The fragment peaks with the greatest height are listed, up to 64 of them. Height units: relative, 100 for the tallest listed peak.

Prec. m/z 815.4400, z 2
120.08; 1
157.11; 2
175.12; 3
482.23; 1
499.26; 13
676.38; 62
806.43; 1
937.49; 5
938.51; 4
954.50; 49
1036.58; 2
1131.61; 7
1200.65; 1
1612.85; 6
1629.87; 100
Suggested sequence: RNLDAVGLDPSFLGR
Confidence in the match: 60%
Other contenders: other - 40%
Matched peaks: 175.12 = y1 +R; 676.38 = y6; 1131.61 = y11; 499.26 = b4; 954.50 = b9; 157.11 = y1-H2O; 482.23 = b4-NH3; 806.43 = prec-H2O(2+); 1629.87 = prec; 120.08 = imm(F)

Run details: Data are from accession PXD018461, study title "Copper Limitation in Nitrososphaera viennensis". This one is from Nitrososphaera viennensis EN76. Peptides were produced with trypsin as the protease. The instrument in this experiment was Q Exactive Plus. Fragment peaks have been charge-reduced to 1+ wherever their charge could be determined.